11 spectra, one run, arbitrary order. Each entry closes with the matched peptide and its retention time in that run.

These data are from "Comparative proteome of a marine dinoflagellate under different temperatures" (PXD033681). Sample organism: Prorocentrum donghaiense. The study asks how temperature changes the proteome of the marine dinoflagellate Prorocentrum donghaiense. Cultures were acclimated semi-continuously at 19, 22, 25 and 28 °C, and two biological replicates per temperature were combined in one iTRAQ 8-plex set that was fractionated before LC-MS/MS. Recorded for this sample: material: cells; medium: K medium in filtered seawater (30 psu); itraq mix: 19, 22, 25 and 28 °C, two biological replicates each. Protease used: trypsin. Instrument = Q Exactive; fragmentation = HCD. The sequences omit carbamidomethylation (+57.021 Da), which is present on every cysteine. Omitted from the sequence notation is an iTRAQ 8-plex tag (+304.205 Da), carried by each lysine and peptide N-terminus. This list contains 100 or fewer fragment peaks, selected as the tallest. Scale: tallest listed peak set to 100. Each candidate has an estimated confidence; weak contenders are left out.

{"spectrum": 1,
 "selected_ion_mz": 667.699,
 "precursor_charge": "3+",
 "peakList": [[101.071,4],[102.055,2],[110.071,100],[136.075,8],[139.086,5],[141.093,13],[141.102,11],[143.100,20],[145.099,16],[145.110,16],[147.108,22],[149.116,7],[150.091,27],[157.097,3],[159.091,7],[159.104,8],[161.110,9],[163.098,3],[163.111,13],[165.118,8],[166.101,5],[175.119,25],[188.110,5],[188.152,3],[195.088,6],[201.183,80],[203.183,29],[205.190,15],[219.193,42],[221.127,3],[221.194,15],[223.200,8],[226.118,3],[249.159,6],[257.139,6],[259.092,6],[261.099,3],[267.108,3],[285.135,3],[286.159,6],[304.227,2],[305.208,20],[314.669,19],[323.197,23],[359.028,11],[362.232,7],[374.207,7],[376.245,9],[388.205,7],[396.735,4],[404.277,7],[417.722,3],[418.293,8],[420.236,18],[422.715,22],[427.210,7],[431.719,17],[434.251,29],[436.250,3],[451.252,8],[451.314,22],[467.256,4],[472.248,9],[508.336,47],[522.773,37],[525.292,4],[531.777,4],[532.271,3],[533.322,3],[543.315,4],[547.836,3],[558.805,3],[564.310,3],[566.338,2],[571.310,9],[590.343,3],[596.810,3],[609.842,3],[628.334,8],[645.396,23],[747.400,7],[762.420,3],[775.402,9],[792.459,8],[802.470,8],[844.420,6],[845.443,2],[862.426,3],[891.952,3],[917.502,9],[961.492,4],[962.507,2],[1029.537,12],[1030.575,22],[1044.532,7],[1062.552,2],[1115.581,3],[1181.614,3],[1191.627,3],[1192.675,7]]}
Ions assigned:
451.314 → y1 +K
508.336 → y2 +G
645.396 → y3 +H
323.197 → y3++
792.459 → y4 +F
396.735 → y4++
434.251 → b1 +E
571.310 → b2 +H
286.159 → b2++
628.334 → b3 +G
314.669 → b3++
775.402 → b4 +F
388.205 → b4++
862.426 → b5 +S
431.719 → b5++
961.492 → b6 +V
1062.552 → b7 +T
531.777 → b7++
844.420 → b5-H2O
422.715 → b5-H2O++
472.248 → b6-H2O++
1044.532 → b7-H2O
522.773 → b7-H2O++
543.315 → a2
747.400 → a4
102.055 → Imm-E
110.071 → Imm-H
305.208 → tag ion
Candidate sequences:
1. EHGFSVTFFHGK [99%]
Recorded at 37.1 min

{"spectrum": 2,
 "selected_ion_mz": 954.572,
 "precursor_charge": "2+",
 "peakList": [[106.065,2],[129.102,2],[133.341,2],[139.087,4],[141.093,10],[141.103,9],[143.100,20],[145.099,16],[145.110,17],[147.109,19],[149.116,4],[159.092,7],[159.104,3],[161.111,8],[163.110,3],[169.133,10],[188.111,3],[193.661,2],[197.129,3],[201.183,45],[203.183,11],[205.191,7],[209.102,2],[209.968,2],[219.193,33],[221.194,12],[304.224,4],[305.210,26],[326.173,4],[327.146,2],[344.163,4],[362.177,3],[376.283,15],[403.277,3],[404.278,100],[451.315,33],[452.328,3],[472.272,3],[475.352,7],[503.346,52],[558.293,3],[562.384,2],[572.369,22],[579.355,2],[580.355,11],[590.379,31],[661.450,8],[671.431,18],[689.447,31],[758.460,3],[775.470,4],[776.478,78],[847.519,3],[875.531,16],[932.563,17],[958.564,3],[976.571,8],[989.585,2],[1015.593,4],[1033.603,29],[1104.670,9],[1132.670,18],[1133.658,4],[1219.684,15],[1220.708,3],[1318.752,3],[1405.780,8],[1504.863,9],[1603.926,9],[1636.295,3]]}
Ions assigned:
451.315 → y1 +K
580.355 → y2 +E
776.478 → y4 +PV
932.563 → y6 +GV
1219.684 → y8 +WT
1318.752 → y9 +V
1405.780 → y10 +S
1504.863 → y11 +V
404.278 → b1 +V
503.346 → b2 +V
590.379 → b3 +S
689.447 → b4 +V
875.531 → b5 +W
976.571 → b6 +T
1033.603 → b7 +G
1132.670 → b8 +V
758.460 → y4-H2O
572.369 → b3-H2O
671.431 → b4-H2O
958.564 → b6-H2O
1015.593 → b7-H2O
376.283 → a1
475.352 → a2
562.384 → a3
661.450 → a4
1104.670 → a8
169.133 → int. VP-CO
197.129 → int. VP
159.092 → Imm-W
305.210 → tag ion
Candidate sequences:
1. VVSVWTGVPVEK [99%]
Recorded at 52.0 min

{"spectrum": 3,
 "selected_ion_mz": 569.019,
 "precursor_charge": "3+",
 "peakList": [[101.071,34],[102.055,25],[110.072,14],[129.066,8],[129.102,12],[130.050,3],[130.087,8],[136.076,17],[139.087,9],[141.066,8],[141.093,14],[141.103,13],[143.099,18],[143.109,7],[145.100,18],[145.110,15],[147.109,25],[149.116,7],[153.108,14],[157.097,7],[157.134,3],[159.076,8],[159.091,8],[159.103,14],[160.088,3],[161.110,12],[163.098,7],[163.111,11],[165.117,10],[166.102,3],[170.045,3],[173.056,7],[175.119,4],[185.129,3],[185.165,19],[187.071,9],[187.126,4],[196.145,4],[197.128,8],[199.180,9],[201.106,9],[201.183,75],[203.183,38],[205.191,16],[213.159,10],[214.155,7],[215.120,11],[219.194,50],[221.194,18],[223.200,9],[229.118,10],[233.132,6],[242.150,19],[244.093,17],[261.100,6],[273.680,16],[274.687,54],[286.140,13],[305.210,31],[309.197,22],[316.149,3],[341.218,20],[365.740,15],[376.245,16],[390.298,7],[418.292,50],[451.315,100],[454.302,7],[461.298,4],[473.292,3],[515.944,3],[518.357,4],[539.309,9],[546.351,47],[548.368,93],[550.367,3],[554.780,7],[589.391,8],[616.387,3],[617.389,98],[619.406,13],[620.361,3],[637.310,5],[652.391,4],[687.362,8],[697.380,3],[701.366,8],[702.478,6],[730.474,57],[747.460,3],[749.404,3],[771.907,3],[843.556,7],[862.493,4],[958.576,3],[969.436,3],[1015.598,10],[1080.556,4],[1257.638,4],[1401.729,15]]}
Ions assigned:
451.315 → y1 +K
548.368 → y2 +P
274.687 → y2++
619.406 → y3 +A
747.460 → y5 +GA
862.493 → y6 +D
418.292 → b1 +L
546.351 → b2 +Q
617.389 → b3 +A
730.474 → b4 +L
843.556 → b5 +L
958.576 → b6 +D
1015.598 → b7 +G
390.298 → a1
518.357 → a2
589.391 → a3
702.478 → a4
244.093 → int. DGA
286.140 → int. LDG
101.071 → Imm-Q
305.210 → tag ion
Candidate sequences:
1. LQALLDGAAPK [99%]
Recorded at 55.4 min

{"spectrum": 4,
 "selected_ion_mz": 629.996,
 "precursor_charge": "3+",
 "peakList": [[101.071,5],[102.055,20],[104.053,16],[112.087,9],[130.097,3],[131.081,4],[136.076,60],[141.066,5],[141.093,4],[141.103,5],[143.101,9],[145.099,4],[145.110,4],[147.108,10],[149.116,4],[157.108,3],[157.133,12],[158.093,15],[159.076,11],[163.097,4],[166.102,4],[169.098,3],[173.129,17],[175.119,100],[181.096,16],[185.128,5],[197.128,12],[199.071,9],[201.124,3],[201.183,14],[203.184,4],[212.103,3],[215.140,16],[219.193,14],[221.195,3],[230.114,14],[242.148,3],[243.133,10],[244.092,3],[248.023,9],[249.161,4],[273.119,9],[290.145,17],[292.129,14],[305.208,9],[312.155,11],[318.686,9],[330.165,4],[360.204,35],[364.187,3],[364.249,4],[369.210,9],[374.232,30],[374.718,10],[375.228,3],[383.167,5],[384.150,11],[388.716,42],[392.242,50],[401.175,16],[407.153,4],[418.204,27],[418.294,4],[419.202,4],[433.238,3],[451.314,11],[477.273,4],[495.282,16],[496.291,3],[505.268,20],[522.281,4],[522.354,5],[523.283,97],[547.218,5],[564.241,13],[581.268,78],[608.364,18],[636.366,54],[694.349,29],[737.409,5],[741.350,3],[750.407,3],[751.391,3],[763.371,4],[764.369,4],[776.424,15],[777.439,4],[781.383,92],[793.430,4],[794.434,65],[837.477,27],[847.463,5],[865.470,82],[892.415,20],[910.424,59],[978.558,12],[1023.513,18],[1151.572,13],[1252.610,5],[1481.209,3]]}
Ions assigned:
175.119 → y1 +R
290.145 → y2 +D
418.204 → y3 +Q
581.268 → y4 +Y
694.349 → y5 +L
781.383 → y6 +S
910.424 → y7 +E
1023.513 → y8 +L
1151.572 → y10 +GA
1252.610 → y11 +T
392.242 → b1 +S
523.283 → b2 +M
636.366 → b3 +L
737.409 → b4 +T
794.434 → b5 +G
865.470 → b6 +A
978.558 → b7 +L
157.108 → y1-H2O
158.093 → y1-NH3
273.119 → y2-NH3
401.175 → y3-NH3
564.241 → y4-NH3
763.371 → y6-H2O
892.415 → y7-H2O
505.268 → b2-H2O
776.424 → b5-H2O
847.463 → b6-H2O
364.249 → a1
495.282 → a2
608.364 → a3
837.477 → a6
131.081 → int. TG-CO
141.066 → int. TG-H2O
157.133 → int. AL-CO
159.076 → int. TG
173.129 → int. SL-CO
185.128 → int. AL
197.128 → int. LT-H2O
201.124 → int. SL
212.103 → int. TGA-H2O
215.140 → int. LT
230.114 → int. TGA
242.148 → int. GAL
243.133 → int. LE
244.092 → int. QD
292.129 → int. YQ
312.155 → int. LES-H2O
330.165 → int. LES
364.187 → int. SLY
407.153 → int. YQD
101.071 → Imm-Q
102.055 → Imm-E
104.053 → Imm-M
112.087 → Imm-R-NH3
136.076 → Imm-Y
Candidate sequences:
1. SMLTGALESLYQDR [99%]
Recorded at 57.0 min

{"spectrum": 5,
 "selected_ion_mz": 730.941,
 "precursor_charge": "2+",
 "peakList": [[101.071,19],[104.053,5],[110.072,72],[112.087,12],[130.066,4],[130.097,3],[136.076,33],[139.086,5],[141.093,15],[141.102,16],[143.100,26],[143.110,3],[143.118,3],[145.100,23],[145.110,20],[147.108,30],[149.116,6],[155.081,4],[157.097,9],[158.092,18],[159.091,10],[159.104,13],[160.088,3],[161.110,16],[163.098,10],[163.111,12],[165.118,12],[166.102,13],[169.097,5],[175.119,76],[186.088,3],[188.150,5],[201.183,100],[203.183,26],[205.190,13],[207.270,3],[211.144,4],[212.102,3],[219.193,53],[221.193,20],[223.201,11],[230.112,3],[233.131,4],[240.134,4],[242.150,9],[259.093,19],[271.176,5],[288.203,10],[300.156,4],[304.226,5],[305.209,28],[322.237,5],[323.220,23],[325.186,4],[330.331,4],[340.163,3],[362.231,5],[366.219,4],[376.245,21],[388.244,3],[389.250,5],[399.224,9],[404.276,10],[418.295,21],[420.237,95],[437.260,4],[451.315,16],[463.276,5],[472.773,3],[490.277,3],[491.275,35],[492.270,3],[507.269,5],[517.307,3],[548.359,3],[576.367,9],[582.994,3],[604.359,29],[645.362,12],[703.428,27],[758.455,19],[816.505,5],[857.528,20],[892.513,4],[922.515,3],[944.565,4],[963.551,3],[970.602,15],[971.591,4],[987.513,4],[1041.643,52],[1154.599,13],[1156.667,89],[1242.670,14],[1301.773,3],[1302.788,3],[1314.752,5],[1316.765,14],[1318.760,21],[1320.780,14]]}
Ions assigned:
175.119 → y1 +R
288.203 → y2 +L
389.250 → y3 +T
517.307 → y4 +Q
645.362 → y5 +Q
758.455 → y6 +L
857.528 → y7 +V
970.602 → y8 +L
1041.643 → y9 +A
420.237 → b1 +D
491.275 → b2 +A
604.359 → b3 +L
703.428 → b4 +V
816.505 → b5 +L
944.565 → b6 +Q
158.092 → y1-NH3
271.176 → y2-NH3
1156.667 → b8-NH3
463.276 → a2
576.367 → a3
101.071 → Imm-Q
112.087 → Imm-R-NH3
305.209 → tag ion
Candidate sequences:
1. DALVLQQTLR [99%]
Recorded at 41.4 min

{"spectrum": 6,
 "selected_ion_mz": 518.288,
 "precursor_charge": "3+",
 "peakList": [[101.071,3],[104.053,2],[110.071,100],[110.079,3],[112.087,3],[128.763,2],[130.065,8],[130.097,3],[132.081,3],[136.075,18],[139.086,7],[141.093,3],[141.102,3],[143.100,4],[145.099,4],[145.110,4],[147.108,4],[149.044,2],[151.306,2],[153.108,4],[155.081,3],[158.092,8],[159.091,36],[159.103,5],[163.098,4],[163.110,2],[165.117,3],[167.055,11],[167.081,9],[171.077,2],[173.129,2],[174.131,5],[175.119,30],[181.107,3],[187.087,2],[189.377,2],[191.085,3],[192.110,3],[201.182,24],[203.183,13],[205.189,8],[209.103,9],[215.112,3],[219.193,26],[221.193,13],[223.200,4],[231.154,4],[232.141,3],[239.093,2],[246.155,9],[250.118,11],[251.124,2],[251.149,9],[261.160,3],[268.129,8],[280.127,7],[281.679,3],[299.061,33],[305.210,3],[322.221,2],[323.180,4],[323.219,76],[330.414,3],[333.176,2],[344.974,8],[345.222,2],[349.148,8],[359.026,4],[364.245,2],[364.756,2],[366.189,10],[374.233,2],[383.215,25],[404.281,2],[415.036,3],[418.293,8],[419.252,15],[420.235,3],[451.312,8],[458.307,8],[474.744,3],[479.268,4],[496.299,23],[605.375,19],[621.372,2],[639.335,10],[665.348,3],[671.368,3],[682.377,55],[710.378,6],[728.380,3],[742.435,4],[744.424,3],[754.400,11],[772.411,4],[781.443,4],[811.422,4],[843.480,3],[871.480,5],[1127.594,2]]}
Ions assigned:
175.119 → y1 +R
232.141 → y2 +G
345.222 → y3 +I
458.307 → y4 +I
605.375 → y5 +F
742.435 → y6 +H
843.480 → y7 +T
419.252 → b1 +N
639.335 → b3 +YG
710.378 → b4 +A
811.422 → b5 +T
474.744 → b6++ +H
158.092 → y1-NH3
215.112 → y2-NH3
682.377 → a4
110.071 → Imm-H
112.087 → Imm-R-NH3
136.075 → Imm-Y
305.210 → tag ion
Candidate sequences:
1. NYGATHFIIGR [99%]
Recorded at 30.5 min

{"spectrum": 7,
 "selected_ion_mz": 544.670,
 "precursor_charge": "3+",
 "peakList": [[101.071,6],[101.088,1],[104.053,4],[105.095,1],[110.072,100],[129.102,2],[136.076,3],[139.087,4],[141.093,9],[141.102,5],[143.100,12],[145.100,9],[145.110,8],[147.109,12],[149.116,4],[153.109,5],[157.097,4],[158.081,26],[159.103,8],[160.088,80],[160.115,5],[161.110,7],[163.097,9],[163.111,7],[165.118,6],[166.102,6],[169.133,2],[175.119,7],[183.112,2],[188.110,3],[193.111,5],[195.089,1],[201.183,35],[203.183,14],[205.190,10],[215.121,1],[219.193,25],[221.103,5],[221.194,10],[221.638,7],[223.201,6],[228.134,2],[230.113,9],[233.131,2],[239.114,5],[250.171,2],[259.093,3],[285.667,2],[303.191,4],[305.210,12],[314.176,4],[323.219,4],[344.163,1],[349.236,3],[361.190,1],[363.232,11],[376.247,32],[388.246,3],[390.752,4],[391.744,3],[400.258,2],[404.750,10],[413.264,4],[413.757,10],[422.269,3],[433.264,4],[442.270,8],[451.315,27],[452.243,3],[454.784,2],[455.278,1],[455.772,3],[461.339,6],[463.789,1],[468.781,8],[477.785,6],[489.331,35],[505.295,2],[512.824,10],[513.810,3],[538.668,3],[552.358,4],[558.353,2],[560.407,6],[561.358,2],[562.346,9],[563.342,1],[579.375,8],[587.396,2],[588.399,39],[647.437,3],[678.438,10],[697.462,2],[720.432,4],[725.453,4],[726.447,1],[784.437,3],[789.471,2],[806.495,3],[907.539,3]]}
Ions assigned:
451.315 → y1 +K
579.375 → y2 +Q
678.438 → y3 +V
806.495 → y4 +Q
907.539 → y5 +T
376.247 → b1 +A
489.331 → b2 +L
588.399 → b3 +V
725.453 → b4 +H
363.232 → b4++
413.757 → b5++ +T
477.785 → b6++ +Q
562.346 → y2-NH3
789.471 → y4-NH3
563.342 → y7-H2O++
404.750 → b5-H2O++
468.781 → b6-H2O++
461.339 → a2
560.407 → a3
697.462 → a4
538.668 → precursor-H2O+++
101.071 → Imm-Q
110.072 → Imm-H
305.210 → tag ion
Candidate sequences:
1. ALVHTQVQK [99%]
Recorded at 14.9 min

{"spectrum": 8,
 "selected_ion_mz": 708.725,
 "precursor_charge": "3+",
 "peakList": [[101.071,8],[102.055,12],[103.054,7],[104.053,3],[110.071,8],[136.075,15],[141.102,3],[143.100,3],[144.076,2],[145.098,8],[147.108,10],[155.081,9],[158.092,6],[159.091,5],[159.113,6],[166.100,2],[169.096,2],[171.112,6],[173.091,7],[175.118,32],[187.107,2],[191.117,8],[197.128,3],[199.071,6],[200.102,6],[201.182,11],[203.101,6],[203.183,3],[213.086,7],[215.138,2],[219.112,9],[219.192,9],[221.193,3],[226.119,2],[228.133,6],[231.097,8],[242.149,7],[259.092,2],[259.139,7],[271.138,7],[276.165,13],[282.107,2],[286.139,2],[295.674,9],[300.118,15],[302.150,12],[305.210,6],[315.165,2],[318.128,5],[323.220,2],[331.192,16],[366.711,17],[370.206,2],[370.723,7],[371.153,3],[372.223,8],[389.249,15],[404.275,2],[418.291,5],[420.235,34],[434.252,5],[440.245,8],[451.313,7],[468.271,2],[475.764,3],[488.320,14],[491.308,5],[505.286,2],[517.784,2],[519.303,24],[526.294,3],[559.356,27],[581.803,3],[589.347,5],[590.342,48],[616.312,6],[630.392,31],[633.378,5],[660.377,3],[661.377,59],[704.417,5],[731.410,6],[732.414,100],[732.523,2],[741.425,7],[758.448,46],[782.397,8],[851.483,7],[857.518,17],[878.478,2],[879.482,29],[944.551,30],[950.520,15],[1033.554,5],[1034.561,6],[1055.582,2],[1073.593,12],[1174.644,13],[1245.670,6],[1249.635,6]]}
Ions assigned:
175.118 → y1 +R
276.165 → y2 +T
389.249 → y3 +L
488.320 → y4 +V
559.356 → y5 +A
630.392 → y6 +A
758.448 → y7 +Q
857.518 → y8 +V
944.551 → y9 +S
1073.593 → y10 +E
1174.644 → y11 +T
1245.670 → y12 +A
420.235 → b1 +D
519.303 → b2 +V
590.342 → b3 +A
661.377 → b4 +A
732.414 → b5 +A
879.482 → b6 +F
950.520 → b7 +A
158.092 → y1-NH3
259.139 → y2-NH3
372.223 → y3-NH3
741.425 → y7-NH3
370.723 → y7-H2O++
1055.582 → y10-H2O
1033.554 → b8-H2O
1249.635 → b10-H2O
491.308 → a2
704.417 → a5
155.081 → int. AT-H2O
159.113 → int. SV-CO
169.096 → int. SV-H2O
171.112 → int. VA
173.091 → int. AT
187.107 → int. SV
191.117 → int. AF-CO
197.128 → int. LT-H2O
200.102 → int. QA
203.101 → int. TE-CO
213.086 → int. TE-H2O
215.138 → int. LT
219.112 → int. AF
228.133 → int. VQ
231.097 → int. TE
242.149 → int. VAA
271.138 → int. QAA
300.118 → int. TES-H2O
315.165 → int. SVQ
318.128 → int. TES
370.206 → int. VQAA
101.071 → Imm-Q
102.055 → Imm-E
305.210 → tag ion
1034.561 → b8-H2O iso1
Candidate sequences:
1. DVAAAFATESVQAAVLTR [99%]
Recorded at 56.3 min

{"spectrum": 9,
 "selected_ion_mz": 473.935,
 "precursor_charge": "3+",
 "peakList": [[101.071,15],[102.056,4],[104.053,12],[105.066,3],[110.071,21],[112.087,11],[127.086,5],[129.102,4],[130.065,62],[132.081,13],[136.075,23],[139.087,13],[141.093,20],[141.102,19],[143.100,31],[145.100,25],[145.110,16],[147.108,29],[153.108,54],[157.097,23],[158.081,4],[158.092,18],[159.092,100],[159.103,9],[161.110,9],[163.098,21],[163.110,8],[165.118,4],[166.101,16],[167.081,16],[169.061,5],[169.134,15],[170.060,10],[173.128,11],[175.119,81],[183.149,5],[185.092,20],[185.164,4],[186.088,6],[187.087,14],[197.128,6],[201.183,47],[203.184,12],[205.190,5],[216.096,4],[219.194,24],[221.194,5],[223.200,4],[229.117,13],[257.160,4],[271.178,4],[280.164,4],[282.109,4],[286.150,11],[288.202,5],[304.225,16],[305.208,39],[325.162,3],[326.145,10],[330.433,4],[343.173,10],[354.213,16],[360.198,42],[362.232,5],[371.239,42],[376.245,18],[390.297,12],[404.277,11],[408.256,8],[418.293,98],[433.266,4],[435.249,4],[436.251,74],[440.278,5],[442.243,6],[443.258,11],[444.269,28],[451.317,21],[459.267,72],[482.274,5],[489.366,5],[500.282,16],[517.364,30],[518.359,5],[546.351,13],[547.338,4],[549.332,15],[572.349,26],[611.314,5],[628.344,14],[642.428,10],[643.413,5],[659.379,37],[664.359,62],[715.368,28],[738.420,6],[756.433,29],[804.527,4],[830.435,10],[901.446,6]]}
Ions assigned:
175.119 → y1 +R
360.198 → y3 +GQ
459.267 → y4 +V
572.349 → y5 +I
659.379 → y6 +S
756.433 → y7 +P
436.251 → b1 +M
549.332 → b2 +L
664.359 → b3 +D
158.092 → y1-NH3
286.150 → y2-NH3
343.173 → y3-NH3
442.243 → y4-NH3
738.420 → y7-H2O
830.435 → b5-H2O
408.256 → a1
101.071 → Imm-Q
104.053 → Imm-M
112.087 → Imm-R-NH3
Candidate sequences:
1. MLDPSIVGQR [99%]
Recorded at 37.2 min

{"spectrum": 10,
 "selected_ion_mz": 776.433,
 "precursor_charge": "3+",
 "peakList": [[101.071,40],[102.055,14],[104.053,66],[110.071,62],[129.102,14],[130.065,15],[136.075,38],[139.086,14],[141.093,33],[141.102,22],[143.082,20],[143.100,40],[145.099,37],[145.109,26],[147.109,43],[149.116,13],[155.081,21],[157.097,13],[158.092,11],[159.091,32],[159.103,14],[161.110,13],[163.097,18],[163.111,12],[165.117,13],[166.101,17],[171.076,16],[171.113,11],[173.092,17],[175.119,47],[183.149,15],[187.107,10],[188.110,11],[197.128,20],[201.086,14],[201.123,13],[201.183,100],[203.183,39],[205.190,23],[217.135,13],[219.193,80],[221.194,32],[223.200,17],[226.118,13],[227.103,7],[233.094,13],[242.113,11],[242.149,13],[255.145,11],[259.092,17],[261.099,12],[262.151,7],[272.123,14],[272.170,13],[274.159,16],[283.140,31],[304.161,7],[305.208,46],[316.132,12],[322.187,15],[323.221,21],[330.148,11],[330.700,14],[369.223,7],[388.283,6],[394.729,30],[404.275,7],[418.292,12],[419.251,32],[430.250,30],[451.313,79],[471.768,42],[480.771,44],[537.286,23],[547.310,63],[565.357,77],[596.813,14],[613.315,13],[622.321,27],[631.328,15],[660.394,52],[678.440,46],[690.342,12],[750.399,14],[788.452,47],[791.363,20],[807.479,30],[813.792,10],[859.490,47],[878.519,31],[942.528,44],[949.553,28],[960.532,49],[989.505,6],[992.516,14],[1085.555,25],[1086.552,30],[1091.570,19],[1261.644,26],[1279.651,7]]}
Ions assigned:
451.313 → y1 +K
565.357 → y2 +N
678.440 → y3 +L
807.479 → y4 +E
878.519 → y5 +A
949.553 → y6 +A
419.251 → b1 +N
547.310 → b2 +Q
660.394 → b3 +L
788.452 → b4 +Q
859.490 → b5 +A
960.532 → b6 +T
1091.570 → b7 +M
1279.651 → b9 +TS
942.528 → b6-H2O
1261.644 → b9-H2O
242.149 → int. VAA
272.123 → int. AAE
101.071 → Imm-Q
102.055 → Imm-E
104.053 → Imm-M
305.208 → tag ion
Candidate sequences:
1. NQLQATMTSVAAELNK [99%]
Recorded at 55.7 min

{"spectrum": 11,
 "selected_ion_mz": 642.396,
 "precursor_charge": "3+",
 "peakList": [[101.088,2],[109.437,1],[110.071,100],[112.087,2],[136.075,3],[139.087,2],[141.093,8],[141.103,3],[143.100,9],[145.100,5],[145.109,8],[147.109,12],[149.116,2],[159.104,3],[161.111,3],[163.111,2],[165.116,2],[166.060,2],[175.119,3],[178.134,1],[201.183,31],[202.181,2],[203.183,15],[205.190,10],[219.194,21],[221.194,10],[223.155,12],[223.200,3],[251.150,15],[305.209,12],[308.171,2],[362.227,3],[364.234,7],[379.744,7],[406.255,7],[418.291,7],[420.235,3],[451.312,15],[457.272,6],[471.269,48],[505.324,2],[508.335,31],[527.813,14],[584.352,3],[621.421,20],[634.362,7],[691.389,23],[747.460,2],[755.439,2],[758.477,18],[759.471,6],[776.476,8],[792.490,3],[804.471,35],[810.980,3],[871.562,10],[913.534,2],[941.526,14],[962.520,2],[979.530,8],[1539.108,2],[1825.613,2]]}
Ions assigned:
451.312 → y1 +K
508.335 → y2 +G
621.421 → y3 +L
758.477 → y4 +H
379.744 → y4++
871.562 → y5 +I
406.255 → b1 +T
505.324 → b2 +V
634.362 → b3 +E
691.389 → b4 +G
804.471 → b5 +I
941.526 → b6 +H
471.269 → b6++
527.813 → b7++ +I
584.352 → b8++ +I
776.476 → a5
913.534 → a6
223.155 → int. IH-CO
251.150 → int. IH
308.171 → int. GIH
364.234 → int. IHI
110.071 → Imm-H
305.209 → tag ion
Candidate sequences:
1. TVEGIHIIHLGK [99%]
Recorded at 37.1 min